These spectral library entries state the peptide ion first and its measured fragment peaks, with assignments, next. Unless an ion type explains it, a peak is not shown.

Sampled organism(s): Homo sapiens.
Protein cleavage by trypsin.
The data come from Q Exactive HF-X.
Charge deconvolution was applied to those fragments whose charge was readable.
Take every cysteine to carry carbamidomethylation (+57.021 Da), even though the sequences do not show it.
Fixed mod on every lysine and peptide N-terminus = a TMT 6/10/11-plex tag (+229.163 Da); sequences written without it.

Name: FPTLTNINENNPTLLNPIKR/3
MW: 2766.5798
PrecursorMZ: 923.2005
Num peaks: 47
120.081 6 F immonium
171.113 6 internal PT-CO
175.119 19 y1
181.097 10 internal PT-H2O
199.108 10 internal PT
200.139 4 internal NI-CO
216.098 8 internal TN
228.134 5 internal NI
230.170 87 tag ion
244.093 8 internal NE
294.181 8 internal PTL-H2O
312.192 5 internal PTL
349.243 34 a1
377.238 68 b1
428.782 4 y5 2+
527.282 6 internal PTLTN
575.339 14 b3
640.367 5 internal PTLTNI
660.428 7 a4
688.423 17 b4
725.487 11 y4-NH3
742.514 35 y4
771.459 13 b5-H2O
789.471 18 b5
839.530 10 y5-NH3
856.557 22 y5
885.502 10 b6-H2O
952.613 5 y6-NH3
969.641 25 y6
1016.598 21 b7
1082.725 11 y7
1130.640 9 b8
1183.770 8 y8
1259.685 14 b9
1263.799 8 y9-NH3
1280.824 100 y9
1373.728 7 b10
1377.842 10 y10-NH3
1394.867 25 y10
1487.767 15 b11
1491.887 5 y11-NH3
1508.912 14 y11
1637.950 8 y12
1751.995 18 y13
1865.078 6 y14
2080.166 6 y16
2374.327 12 y19-NH3
Confidence in the match: 99%

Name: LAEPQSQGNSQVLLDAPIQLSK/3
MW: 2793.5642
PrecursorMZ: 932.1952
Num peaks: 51
101.071 11 Q immonium
172.072 4 internal GN
183.149 15 internal PI-CO
202.082 4 internal NS
211.144 10 internal PI
213.160 4 internal VL
216.098 21 internal QS
226.119 7 internal PQ
228.134 5 internal QV
230.170 34 tag ion
259.104 6 internal GNS
315.166 5 internal SQV
339.203 23 internal PIQ
342.202 7 internal LLD
343.254 9 b1
376.275 31 y1
387.162 6 internal SQGN
414.291 14 b2
441.208 3 internal PQSQ
452.286 4 internal PIQL
463.308 52 y2
515.339 5 a3
543.334 93 b3
576.392 40 y3
612.275 3 internal PQSQGN
640.385 5 b4
686.439 7 y4-H2O
687.424 9 y4-NH3
704.450 38 y4
740.451 6 a5
768.446 60 b5
817.535 8 y5
837.465 3 b6-H2O
855.477 29 b6
914.587 100 y6
955.542 4 a7
965.525 12 b7-H2O
983.536 38 b7
985.624 29 y7
1040.557 30 b8
1100.651 37 y8
1154.602 17 b9
1213.735 18 y9
1223.617 18 b10-H2O
1241.632 44 b10
1326.819 16 y10
1351.672 18 b11-H2O
1369.689 14 b11
1425.888 4 y11
1451.737 8 b12-NH3
1468.759 34 b12
Confidence in the match: 99%

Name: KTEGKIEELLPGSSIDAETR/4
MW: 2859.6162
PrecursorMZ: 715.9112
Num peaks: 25
155.081 5 internal PG
175.119 16 y1
230.170 15 tag ion
242.113 3 internal PGS
276.167 12 y2
476.246 13 y4
587.427 3 b1
591.273 8 y5
704.357 4 y6
791.390 4 y7
817.516 2 b3
878.421 6 y8
935.442 15 y9
1014.484 5 y10-H2O
1032.495 48 y10
1145.575 3 y11
1231.798 2 b5
1445.929 4 a7
1473.925 18 b7
1574.972 26 a8
1602.968 100 b8
1688.057 27 a9
1716.052 77 b9
1801.140 8 a10
1829.135 34 b10
Confidence in the match: 99%

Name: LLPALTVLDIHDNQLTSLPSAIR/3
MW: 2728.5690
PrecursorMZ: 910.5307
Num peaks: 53
110.071 76 H immonium
169.097 10 internal PA
173.129 6 internal TV-CO
175.119 31 y1
201.124 10 internal TV
230.170 43 tag ion
251.150 14 internal IH
253.093 32 internal HD
256.129 8 internal PSA
282.181 11 internal LPA
315.259 24 a1
328.187 8 internal VLD
343.254 75 b1
366.178 12 internal DIH
367.136 6 internal HDN
383.229 8 internal PALT
428.344 13 a2
456.339 100 b2
482.295 9 internal PALTV
495.195 9 internal HDNQ
526.298 19 y5-NH3
543.325 57 y5
553.393 7 b3
624.429 47 b4
656.410 12 y6
709.518 7 a5
737.513 52 b5
743.442 25 y7
820.550 74 b6-H2O
838.561 72 b6
844.490 53 y8
919.619 37 b7-H2O
937.629 27 b7
957.574 40 y9
1050.713 11 b8
1068.607 7 y10-NH3
1085.632 21 y10
1165.740 79 b9
1182.648 10 y11-NH3
1199.675 60 y11
1278.824 16 b10
1297.677 12 y12-NH3
1314.701 74 y12
1415.882 7 b11
1434.736 18 y13-NH3
1451.760 62 y13
1530.910 22 b12
1564.844 18 y14
1644.956 15 b13
1679.873 13 y15
1773.012 17 b14
1792.953 7 y16
1886.092 6 b15
Confidence in the match: 99%

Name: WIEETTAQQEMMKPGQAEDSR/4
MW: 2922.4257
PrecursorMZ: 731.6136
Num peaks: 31
101.071 15 Q immonium
102.055 18 E immonium
104.053 7 M immonium
175.119 30 y1
200.103 11 internal AQ
230.170 100 tag ion
240.098 9 internal QE-H2O
258.109 7 internal QE
262.151 75 y2
416.249 21 b1
489.308 10 internal MK
529.334 28 b2
620.346 10 internal MMK
658.377 44 b3
749.390 8 internal EMMK
787.420 43 b4
859.391 67 y8
859.909 8 y13-NH3 2+
870.456 21 b5-H2O
888.467 24 b5
971.504 41 b6-H2O
989.516 18 b6
1042.540 9 b7-H2O
1060.553 12 b7
1216.648 15 y9
1347.688 21 y10
1478.729 32 y11
1607.771 35 y12
1735.830 21 y13
1846.865 18 y14-NH3
1934.924 8 y15
Confidence in the match: 99%